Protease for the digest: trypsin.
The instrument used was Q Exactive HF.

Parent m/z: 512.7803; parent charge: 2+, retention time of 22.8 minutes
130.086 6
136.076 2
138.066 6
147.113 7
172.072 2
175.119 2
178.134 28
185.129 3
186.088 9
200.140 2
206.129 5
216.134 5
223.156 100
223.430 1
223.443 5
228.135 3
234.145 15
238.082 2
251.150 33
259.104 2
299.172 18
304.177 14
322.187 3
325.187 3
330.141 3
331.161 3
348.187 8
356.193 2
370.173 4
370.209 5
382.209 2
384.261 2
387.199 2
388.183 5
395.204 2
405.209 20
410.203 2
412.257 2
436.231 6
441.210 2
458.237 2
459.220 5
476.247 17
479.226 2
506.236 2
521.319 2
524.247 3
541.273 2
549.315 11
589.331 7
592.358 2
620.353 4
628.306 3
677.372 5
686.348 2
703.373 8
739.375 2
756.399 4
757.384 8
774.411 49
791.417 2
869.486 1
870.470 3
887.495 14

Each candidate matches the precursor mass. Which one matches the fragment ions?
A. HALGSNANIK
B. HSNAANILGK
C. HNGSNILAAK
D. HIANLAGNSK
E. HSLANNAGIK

D (HIANLAGNSK).

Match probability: 99%
Interpreted peaks: 147.113 y1, 234.145 y2, 348.187 y3, 405.209 y4, 476.247 y5, 589.331 y6, 703.373 y7, 774.411 y8, 887.495 y9, 251.150 b2, 322.187 b3, 436.231 b4, 549.315 b5, 620.353 b6, 677.372 b7, 791.417 b8, 130.086 y1-NH3, 216.134 y2-H2O, 331.161 y3-NH3, 387.199 y4-H2O, 388.183 y4-NH3, 458.237 y5-H2O, 459.220 y5-NH3, 686.348 y7-NH3, 756.399 y8-H2O, 757.384 y8-NH3, 869.486 y9-H2O, 870.470 y9-NH3, 304.177 b3-H2O, 223.156 a2, 521.319 a5, 592.358 a6, 172.072 int. GN, 185.129 int. IA, 186.088 int. AN, 200.140 int. NL-CO, 228.135 int. NL, 259.104 int. GNS, 299.172 int. IAN, 330.141 int. AGNS, 356.193 int. NLAG, 370.209 int. ANLA, 412.257 int. IANL